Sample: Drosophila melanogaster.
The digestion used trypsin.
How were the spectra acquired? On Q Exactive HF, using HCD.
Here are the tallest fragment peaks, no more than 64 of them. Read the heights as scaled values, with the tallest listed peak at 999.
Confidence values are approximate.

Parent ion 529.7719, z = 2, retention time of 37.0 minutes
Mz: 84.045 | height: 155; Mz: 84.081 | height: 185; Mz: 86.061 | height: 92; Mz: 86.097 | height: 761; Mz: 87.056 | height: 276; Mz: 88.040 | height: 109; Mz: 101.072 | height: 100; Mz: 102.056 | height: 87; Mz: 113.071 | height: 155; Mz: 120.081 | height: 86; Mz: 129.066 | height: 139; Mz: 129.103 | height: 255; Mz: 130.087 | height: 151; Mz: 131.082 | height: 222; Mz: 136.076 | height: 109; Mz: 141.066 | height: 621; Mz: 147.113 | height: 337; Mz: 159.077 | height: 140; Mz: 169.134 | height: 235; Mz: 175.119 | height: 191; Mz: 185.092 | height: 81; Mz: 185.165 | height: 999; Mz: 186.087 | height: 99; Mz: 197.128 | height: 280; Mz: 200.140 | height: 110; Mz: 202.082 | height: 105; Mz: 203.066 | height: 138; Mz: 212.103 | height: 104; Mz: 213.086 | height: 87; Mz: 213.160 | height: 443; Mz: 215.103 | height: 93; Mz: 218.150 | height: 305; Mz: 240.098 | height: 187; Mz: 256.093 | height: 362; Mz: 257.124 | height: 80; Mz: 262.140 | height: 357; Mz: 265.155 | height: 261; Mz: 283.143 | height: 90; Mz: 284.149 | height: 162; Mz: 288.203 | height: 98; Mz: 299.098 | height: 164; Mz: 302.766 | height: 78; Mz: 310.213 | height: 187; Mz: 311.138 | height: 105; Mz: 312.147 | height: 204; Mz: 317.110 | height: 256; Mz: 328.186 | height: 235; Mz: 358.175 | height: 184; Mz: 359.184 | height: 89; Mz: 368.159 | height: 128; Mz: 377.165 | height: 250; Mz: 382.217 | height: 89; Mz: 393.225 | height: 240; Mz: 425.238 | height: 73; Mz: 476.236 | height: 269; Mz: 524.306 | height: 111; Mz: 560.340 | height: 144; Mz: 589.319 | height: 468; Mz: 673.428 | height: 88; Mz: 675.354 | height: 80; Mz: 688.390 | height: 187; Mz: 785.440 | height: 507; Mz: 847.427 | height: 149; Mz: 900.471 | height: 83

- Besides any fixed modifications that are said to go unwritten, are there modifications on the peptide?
  Nope.

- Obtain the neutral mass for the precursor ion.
  1057.529 Da, from (m/z − 1.00728) × 2.

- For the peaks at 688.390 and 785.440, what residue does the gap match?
  The spacing of 97.050 matches proline (P), whose residue mass is 97.053.

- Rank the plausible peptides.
  * GTDPVLVDDK (prob. 99%)

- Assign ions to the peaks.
  * 84.081 = imm(K-17)
* 86.097 = imm(L/I)
* 88.040 = imm(D)
* 129.103 = y1-18
* 130.087 = y1-17
* 131.082 = a2
* 141.066 = b2-18
* 147.113 = y1
* 159.077 = b2
* 256.093 = b3-18
* 262.140 = y2
* 310.213 = int(PVL)
* 328.186 = int(LVD)
* 377.165 = y3
* 393.225 = y7(2+)
* 425.238 = int(DPVL)
* 476.236 = y4
* 524.306 = int(PVLVD)
* 589.319 = y5
* 688.390 = y6
* 785.440 = y7
* 900.471 = y8

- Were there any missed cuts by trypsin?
  There are none.

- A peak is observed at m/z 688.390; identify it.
  The signal at m/z 688.390 is annotated y6: the last 6 residues (VLVDDK), charge 1+.